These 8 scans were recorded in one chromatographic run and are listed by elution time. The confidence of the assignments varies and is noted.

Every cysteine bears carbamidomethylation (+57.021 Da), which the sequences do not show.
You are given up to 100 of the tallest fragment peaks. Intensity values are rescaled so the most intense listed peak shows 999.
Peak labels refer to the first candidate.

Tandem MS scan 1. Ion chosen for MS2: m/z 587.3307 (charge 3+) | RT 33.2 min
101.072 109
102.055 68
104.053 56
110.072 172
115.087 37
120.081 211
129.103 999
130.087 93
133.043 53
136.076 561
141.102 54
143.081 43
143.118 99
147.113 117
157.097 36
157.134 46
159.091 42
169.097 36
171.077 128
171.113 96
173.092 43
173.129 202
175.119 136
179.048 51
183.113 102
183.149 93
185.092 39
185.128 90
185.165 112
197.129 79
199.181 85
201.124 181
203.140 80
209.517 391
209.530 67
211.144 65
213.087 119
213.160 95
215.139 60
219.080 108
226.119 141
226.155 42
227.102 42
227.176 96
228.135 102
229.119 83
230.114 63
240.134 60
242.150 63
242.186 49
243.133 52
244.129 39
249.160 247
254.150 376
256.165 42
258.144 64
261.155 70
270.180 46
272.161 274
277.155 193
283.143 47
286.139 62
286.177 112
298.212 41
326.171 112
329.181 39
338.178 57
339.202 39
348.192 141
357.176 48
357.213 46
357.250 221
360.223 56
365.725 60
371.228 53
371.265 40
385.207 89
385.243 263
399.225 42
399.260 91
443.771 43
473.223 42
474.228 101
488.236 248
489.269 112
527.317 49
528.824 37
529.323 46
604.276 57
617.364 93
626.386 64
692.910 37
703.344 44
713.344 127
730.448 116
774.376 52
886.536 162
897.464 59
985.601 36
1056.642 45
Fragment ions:
129.103  y1-H2O
886.536  y8
147.113  y1
730.448  y6
489.269  y4
101.072  imm Q
219.080  a2
130.087  y1-NH3
617.364  y5
261.155  y2
102.055  imm E
365.725  y6++
604.276  b5
360.223  y3
104.053  imm M
774.376  b7
357.213  y6-NH3++
529.323  y10++ 13C
1056.642  y10
703.344  b6
443.771  y8++
244.129  y2-NH3
692.910  y13++
528.824  y10++
985.601  y9
Peptide: DMKQTVAVGVIKEVNK via the M+1 peak - 0.90

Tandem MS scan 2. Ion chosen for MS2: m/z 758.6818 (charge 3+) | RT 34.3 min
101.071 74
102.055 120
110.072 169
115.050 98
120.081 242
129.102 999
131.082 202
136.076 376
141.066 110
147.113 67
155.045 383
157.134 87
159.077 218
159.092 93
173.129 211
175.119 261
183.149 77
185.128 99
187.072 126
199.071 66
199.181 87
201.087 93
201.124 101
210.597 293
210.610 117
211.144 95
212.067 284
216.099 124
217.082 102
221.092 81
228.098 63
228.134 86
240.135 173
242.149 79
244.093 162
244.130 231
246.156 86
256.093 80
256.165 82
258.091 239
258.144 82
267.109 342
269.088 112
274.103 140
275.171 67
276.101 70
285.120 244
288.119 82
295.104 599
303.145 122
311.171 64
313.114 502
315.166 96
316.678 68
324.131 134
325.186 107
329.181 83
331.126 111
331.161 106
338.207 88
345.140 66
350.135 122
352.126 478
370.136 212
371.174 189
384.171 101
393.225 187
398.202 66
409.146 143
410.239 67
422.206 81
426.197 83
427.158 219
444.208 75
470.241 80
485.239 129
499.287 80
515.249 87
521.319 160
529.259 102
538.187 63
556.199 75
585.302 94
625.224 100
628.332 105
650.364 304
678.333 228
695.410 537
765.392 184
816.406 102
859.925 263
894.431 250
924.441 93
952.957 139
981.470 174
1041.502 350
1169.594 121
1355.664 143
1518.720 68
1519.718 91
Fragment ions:
295.104  b4-H2O
313.114  b4
352.126  b5-H2O
155.045  b2
136.076  imm Y
1041.502  y8
650.364  y5
212.067  b3
859.925  y14++
175.119  y1
894.431  y7
285.120  a4
120.081  imm F
678.333  y11++
427.158  b6
159.077  int(GT)
370.136  b5
173.129  int(SI-CO)
131.082  int(GT-CO)
393.225  y3
765.392  y6
981.470  y17++
240.135  int(EK-H2O)
244.093  int(GGE)
521.319  y4
409.146  b6-H2O
1355.664  y11
274.103  int(GES)
952.957  y16++
187.072  int(GE)
216.099  int(GTG)
350.135  int(YGE)
1169.594  y9
102.055  imm E
331.126  int(GGES)
141.066  int(GT-H2O)
217.082  int(ES)
816.406  y13++
201.124  int(SI)
625.224  b8-H2O
115.050  int(GG)
315.166  int(GEK)
585.302  y9++
924.441  y15++
1519.718  y12 13C
246.156  y2
258.144  int(EK)
221.092  int(YG)
256.093  int(N[-17.0265]GT)
556.199  b7
316.678  y5-H2O++
1518.720  y12
345.140  int(TGGE)
199.071  int(ES-H2O)
538.187  b7-H2O
Peptide: GN[-17.0265]GTGGESIYGEKFEDEKFAR - 0.75

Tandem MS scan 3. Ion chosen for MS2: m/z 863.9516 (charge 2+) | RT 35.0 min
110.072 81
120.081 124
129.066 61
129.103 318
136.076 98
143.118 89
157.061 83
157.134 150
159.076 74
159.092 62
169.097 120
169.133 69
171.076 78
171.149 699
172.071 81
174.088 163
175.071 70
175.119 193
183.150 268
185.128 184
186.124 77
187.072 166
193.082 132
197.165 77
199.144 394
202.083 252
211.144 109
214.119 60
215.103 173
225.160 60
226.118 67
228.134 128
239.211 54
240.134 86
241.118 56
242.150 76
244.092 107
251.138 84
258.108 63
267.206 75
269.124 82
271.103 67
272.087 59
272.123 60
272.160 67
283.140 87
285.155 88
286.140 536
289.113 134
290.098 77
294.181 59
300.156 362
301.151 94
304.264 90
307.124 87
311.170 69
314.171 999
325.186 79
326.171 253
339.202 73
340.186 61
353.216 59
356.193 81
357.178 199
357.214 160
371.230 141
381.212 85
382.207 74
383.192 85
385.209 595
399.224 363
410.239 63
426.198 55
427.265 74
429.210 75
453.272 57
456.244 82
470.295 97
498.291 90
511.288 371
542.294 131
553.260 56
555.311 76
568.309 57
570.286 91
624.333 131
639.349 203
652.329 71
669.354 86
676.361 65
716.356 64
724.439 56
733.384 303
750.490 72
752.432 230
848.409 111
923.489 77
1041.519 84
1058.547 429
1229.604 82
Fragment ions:
314.171  b3
171.149  a2
385.209  b4
286.140  int(VDA)
1058.547  y11
199.144  b2
511.288  int(PIDGK)
399.224  int(VDAL)
300.156  int(DAL)
733.384  y8
326.171  int(PID)
357.178  int(DALG)
357.214  a4
289.113  y3-H2O
193.082  y2
848.409  y9
470.295  a5
301.151  int(DGK)
498.291  b5
285.155  int(LGN)
307.124  y3
669.354  b7
383.192  int(PIDG)
1041.519  y11-NH3
269.124  int(GNP)
1229.604  y13
356.193  int(ALGN)
325.186  int(NPI)
290.098  y3-NH3
242.150  int(ALG)
555.311  b6
382.207  int(LGNP)
652.329  b7-NH3
175.071  y2-H2O
676.361  y7
716.356  y8-NH3
568.309  int(PIDGKG)
Peptide: VVDALGNPIDGKGAINSS - 0.99
Error: -0.6 ppm
Specificity: one end was not made by the enzyme

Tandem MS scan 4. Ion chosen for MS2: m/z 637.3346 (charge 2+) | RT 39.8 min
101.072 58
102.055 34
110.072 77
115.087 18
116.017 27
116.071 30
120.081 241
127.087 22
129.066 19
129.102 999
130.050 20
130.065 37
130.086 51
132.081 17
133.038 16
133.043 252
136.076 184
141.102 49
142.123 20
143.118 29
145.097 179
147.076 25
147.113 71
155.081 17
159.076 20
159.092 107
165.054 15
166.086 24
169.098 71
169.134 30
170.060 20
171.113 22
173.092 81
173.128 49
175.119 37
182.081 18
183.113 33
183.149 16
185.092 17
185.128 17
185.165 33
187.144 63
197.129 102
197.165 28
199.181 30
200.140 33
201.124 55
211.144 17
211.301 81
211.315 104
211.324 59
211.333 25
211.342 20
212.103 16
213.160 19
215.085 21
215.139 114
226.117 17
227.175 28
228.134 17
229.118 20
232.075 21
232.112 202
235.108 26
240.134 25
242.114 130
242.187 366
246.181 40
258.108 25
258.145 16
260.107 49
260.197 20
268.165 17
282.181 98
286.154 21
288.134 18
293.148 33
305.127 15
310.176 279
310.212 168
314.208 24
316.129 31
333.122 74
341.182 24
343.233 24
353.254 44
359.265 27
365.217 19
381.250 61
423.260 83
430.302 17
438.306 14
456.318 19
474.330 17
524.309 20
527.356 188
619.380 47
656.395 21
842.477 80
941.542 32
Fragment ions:
129.102  y1-H2O
133.043  imm C(cam)
527.356  y5
145.097  a2
159.092  imm W
173.092  b2
842.477  y7
333.122  b3
147.113  y1
130.086  y1-NH3
246.181  y2
102.055  imm E
941.542  y8
359.265  y3
656.395  y6
430.302  y4
155.081  b2-H2O
305.127  a3
Peptide: TACVWEPALVK - 0.99
Error: +0.8 ppm
Specificity: one end was not made by the enzyme

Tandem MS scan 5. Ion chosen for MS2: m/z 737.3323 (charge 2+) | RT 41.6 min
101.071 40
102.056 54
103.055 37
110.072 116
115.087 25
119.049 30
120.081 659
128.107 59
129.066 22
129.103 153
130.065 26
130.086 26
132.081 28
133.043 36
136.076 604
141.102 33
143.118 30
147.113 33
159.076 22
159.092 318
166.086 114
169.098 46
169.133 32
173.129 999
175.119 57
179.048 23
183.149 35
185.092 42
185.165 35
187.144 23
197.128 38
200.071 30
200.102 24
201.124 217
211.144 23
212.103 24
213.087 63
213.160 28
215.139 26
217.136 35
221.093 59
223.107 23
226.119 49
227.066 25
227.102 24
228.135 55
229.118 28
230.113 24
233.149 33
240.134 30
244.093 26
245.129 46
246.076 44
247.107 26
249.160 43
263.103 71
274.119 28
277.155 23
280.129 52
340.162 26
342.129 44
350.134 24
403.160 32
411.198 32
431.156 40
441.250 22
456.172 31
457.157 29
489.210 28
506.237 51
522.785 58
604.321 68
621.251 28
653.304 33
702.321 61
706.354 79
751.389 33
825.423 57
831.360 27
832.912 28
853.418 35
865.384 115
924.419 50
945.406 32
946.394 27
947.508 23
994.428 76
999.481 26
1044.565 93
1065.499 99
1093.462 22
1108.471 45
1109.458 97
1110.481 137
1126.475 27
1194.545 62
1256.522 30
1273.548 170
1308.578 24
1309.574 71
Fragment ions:
173.129  a2
120.081  imm F
136.076  imm Y
201.124  b2
1273.548  y10
1110.481  y9
166.086  y1
1065.499  b9
706.354  b6
263.103  y2-NH3
213.087  int(PD)
1194.545  b10
221.093  int(YG)
825.423  a7
102.056  imm E
280.129  y2
506.237  int(YGER)
924.419  y7
245.129  int(FP)
342.129  int(PDE)
249.160  int(IY-CO)
185.092  int(PD-CO)
853.418  b7
456.172  int(PDEN)
1256.522  y10-NH3
621.251  y5
244.093  int(EN)
1308.578  b11
350.134  int(YGE)
277.155  int(IY)
1093.462  y9-NH3
Peptide: SIYGERFPDENF - 0.99
Error: -4.9 ppm
Specificity: one end was not made by the enzyme

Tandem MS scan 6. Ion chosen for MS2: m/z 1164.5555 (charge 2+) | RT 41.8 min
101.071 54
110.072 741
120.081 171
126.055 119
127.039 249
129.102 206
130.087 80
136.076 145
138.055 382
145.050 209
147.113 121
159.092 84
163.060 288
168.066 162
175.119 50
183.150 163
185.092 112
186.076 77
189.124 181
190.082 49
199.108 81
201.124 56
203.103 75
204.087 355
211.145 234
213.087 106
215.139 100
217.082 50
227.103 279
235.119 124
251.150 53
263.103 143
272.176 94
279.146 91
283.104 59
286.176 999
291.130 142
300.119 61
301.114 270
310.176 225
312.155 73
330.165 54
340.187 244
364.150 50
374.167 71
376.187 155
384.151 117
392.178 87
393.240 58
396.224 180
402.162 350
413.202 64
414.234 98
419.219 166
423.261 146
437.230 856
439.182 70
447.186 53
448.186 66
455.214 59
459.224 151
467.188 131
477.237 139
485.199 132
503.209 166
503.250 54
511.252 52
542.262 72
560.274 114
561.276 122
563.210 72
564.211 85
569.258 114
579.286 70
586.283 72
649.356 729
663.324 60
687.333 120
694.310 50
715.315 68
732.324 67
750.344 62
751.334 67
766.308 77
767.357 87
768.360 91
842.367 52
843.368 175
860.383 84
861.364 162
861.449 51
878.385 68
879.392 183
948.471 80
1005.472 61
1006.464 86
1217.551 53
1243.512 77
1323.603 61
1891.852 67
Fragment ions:
437.230  b3
110.072  imm H
649.356  y5
340.187  int(PEI)
310.176  y2
129.102  y1-H2O
419.219  b3-H2O
423.261  y3
136.076  imm Y
147.113  y1
569.258  int(PEIDN)
272.176  a2
1006.464  y17-NH3++
159.092  imm W
948.471  y8
130.087  y1-NH3
439.182  int(PDPE)
1891.852  y16
1323.603  y11
1005.472  b8
300.119  int(SPD)
663.324  b5
455.214  int(PEID)
503.250  int(PELY)
1217.551  b10
861.449  y7
Peptide: WIHPEIDNPDYSPDPELYK - 0.90
Error: +9.4 ppm

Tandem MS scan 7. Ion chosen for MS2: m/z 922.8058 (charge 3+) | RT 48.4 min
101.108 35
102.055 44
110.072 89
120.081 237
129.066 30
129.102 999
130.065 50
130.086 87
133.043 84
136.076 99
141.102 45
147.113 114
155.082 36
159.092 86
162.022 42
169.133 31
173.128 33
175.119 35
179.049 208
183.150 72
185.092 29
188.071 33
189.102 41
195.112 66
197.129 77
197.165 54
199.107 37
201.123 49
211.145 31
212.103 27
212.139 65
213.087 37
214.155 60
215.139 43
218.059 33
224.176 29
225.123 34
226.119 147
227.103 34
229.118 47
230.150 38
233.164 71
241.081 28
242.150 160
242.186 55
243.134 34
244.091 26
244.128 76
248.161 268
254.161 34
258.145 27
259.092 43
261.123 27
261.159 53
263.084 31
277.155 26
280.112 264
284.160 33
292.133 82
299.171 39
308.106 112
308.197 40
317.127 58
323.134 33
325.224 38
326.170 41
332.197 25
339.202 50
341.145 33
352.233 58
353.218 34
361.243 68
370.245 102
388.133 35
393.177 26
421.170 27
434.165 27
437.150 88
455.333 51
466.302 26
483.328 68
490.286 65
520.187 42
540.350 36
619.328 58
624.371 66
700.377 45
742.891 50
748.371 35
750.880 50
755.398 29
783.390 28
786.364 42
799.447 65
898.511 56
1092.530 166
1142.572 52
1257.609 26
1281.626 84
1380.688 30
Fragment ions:
129.102  y1-H2O
248.161  y2
120.081  imm F
147.113  y1
370.245  b3
130.086  y1-NH3
133.043  imm C(cam)
1281.626  y11
233.164  b4-H2O++
361.243  y3
483.328  b4
490.286  y4
799.447  b7
317.127  int(GCV)
352.233  b3-H2O
619.328  y5
898.511  b8
242.186  b2
455.333  a4
742.891  b13++
700.377  b6
102.055  imm E
299.171  int(QIG)
230.150  y2-H2O
540.350  b5
101.108  a1
748.371  y6
388.133  int(EEE)
353.218  b3-NH3
1380.688  y12
224.176  b2-H2O
258.145  int(VGT)
421.170  int(GTDF)
466.302  b4-NH3
1257.609  b11
Peptide: KLQIGCVVEDDKVGTDFLEEEITK via the M+1 peak - 0.99

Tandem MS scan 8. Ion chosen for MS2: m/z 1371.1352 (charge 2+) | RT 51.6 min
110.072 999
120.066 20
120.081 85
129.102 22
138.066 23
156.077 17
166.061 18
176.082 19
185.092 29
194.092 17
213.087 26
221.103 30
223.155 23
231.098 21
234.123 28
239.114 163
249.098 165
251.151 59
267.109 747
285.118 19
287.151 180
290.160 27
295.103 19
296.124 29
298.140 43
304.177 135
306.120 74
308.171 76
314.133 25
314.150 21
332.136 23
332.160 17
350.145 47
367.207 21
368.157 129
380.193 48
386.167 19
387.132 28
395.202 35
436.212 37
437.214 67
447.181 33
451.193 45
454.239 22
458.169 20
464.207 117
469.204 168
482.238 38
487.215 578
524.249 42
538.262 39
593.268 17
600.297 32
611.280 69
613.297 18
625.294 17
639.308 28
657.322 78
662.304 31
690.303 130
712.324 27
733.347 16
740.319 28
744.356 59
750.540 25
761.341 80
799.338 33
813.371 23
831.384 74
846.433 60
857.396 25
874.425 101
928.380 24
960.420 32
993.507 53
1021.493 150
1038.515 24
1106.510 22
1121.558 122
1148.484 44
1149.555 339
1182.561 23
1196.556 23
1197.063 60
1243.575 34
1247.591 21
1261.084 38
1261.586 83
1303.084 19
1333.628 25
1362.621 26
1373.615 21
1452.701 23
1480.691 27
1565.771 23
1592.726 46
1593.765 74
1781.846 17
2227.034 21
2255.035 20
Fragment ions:
110.072  imm H
267.109  int(HE)
487.215  y4
1149.555  b9
287.151  b2-NH3
469.204  y4-H2O
249.098  int(HE-H2O)
239.114  int(HE-CO)
1021.493  b8
304.177  b2
690.303  b5
368.157  int(HET)
1121.558  a9
464.207  b3
874.425  b7
120.081  imm F
1261.586  y12
761.341  b6
657.322  y6
308.171  int(GIH)
831.384  y8
1593.765  b13
437.214  int(GIHE)
1197.063  b21++ 13C
846.433  a7
744.356  y7
251.151  int(IH)
380.193  int(IHE)
350.145  int(HET-H2O)
1592.726  y15
1148.484  y11
298.140  int(PEA)
1261.084  b22++
436.212  a3
395.202  int(SGIH)
1243.575  y12-H2O
447.181  b3-NH3
600.297  y5
960.420  y9
662.304  a5
185.092  int(PS)
639.308  y6-H2O
387.132  int(CPE)
1480.691  b12
213.087  int(ET-H2O)
1362.621  p-NH3++
857.396  b7-NH3
1333.628  b11
813.371  y8-H2O
1452.701  a12
1196.556  b21++
223.155  int(IH-CO)
314.150  int(PSF-H2O)
231.098  int(ET)
120.066  y1
2255.035  b20
458.169  int(CPEA)
1303.084  b23-NH3++
332.160  int(PSF)
1781.846  b15
733.347  a6
Peptide: FRCPEALFQPSFLGMESSGIHETT - 0.99
Error: -2.4 ppm
Specificity: one end was not made by the enzyme

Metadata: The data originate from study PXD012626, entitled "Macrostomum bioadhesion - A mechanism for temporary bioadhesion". Sample species: Macrostomum lignano. Digestion enzyme: trypsin. MS instrument: Q Exactive | fragmentation: HCD.